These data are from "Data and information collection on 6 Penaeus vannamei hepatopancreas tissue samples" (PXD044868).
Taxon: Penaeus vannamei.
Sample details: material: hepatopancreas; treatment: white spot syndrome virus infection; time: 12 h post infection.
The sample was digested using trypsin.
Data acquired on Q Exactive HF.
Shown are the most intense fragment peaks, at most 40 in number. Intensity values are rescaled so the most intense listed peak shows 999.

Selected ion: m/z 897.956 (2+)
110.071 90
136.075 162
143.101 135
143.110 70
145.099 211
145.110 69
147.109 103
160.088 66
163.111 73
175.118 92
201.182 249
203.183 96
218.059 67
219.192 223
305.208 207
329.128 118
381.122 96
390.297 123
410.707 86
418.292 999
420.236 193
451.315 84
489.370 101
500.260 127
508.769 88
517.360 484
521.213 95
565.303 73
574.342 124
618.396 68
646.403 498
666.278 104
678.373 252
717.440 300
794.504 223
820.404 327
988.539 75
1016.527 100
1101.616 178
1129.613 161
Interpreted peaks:
b4 820.40
b6 1016.53
b6²⁺ 508.77
b7 1129.61
b7²⁺ 565.30
b6-NH3²⁺ 500.26
a6 988.54
a7 1101.62
imm Y 136.08
Top candidate: (+304.21)-ERDDPVIPAC(+57.02)GYV
Reliability: low, 45%
Competing matches: n/a
Precursor neutral mass: 1793.897 Da